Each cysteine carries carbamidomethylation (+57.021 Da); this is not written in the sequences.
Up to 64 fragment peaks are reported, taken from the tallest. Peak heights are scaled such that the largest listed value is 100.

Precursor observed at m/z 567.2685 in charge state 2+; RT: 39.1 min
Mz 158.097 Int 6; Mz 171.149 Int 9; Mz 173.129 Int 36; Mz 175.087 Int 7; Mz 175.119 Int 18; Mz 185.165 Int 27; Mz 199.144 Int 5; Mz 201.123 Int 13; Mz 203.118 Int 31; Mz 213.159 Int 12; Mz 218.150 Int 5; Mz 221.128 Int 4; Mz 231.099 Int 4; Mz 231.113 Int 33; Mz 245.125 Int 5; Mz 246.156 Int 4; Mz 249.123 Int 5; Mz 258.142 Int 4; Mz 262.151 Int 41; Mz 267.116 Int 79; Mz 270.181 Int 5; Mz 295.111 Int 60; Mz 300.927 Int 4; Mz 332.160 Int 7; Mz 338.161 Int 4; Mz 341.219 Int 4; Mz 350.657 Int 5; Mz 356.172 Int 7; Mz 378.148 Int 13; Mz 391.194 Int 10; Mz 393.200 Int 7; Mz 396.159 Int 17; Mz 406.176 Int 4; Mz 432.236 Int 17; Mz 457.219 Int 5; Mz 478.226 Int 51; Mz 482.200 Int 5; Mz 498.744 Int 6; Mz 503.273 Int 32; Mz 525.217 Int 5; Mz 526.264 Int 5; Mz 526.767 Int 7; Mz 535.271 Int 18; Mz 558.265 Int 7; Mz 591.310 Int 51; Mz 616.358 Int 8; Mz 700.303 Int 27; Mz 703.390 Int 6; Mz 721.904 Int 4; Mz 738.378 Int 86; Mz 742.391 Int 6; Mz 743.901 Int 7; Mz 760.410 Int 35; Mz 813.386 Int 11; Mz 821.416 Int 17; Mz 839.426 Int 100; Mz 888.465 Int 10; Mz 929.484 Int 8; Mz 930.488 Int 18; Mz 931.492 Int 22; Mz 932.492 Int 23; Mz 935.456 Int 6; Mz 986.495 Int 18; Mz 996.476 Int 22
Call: M[Oxidation]FTFISESR, 99%
Formula: C50H76N12O16S | Monoisotopic mass: 1132.5223 Da | Error: +0.1 ppm | Bond coverage: 8 of 8
Peak annotations:
173.13	IS-CO internal
175.12	y1
201.12	IS internal
221.13	FT-CO internal
231.11	b2-CH4SO
245.13	y2-NH3
249.12	FT internal
262.15	y2
267.12	a2
295.11	b2
332.16	b3-CH4SO
378.15	b3-H2O
391.19	y3
396.16	b3
478.23	y4
525.22	b4-H2O
535.27	parent-CH4SO 2+
558.27	parent-H2O 2+
591.31	y5
738.38	y6
821.42	y7-H2O
839.43	y7
986.50	y8
Probable co-eluting peptide: AFHTQDIQGSIAWAR [z=3] - y2 246.16, b3 356.17, y3 432.24, b4 457.22, y4 503.27, y5 616.36, b6 700.30, y6 703.39, y7 760.41, b7 813.39, y8 888.47

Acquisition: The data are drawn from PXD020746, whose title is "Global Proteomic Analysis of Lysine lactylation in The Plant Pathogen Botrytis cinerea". Sample conditions: organism: Botrytis cinerea; strain: B05.10; material: mycelium; genotype: wild type; medium: YEPD; extract: anti-lactyllysine enriched tryptic peptides. Peptides were generated by digestion with trypsin. Fragmentation was carried out by HCD, with Q Exactive HF as the instrument.